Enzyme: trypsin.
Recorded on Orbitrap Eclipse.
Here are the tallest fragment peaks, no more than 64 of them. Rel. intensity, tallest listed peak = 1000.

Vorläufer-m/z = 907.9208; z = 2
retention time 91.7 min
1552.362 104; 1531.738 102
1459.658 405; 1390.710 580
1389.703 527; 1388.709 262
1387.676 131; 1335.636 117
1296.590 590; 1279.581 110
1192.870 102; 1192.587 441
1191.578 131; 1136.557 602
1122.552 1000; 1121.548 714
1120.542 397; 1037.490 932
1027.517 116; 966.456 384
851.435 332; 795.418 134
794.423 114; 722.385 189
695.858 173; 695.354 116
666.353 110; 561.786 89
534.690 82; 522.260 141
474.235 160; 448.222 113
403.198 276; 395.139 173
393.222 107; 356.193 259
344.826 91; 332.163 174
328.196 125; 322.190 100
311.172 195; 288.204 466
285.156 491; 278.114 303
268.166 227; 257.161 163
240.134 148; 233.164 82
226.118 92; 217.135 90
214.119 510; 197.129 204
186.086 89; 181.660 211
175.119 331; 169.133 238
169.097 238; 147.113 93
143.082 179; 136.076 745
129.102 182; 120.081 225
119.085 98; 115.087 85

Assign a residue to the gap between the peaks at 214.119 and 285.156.
A gap of 71.037 fits alanine (A), residue mass 71.037.

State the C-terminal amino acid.
Arginine, i.e. R.

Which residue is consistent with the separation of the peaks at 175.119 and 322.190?
The match is phenylalanine (F): gap 147.071, residue mass 147.068.

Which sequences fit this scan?
AAAAAYC[Carbamidomethyl]VADESIEAFR
Estimated confidence: firm

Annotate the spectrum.
a2 (115.087) | immonium F (120.081) | immonium Y (136.076) | b2 (143.082) | y1 (175.119) | b3 (214.119) | a4 (257.161) | b4 (285.156) | y2 (322.190) | a5 (328.196) | b5 (356.193) | y3 (393.222) | AYC[Carbamidomethyl] internal (395.139) | y4 (522.260) | y6 (722.385) | y7 (851.435) | y8 (966.456) | y9 (1037.490) | y10 (1136.557) | y11-NH3 (1279.581) | y11 (1296.590) | y12 (1459.658)

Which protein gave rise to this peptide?
Possible conserved membrane or secreted protein (Rv2969c, O33272), residues 134 to 150.

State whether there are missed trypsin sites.
No site was missed.

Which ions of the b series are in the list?
b2, b3, b4 and b5.

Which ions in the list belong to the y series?
y1, y2, y3, y4, y6, y7, y8, y9, y10, y11 and y12.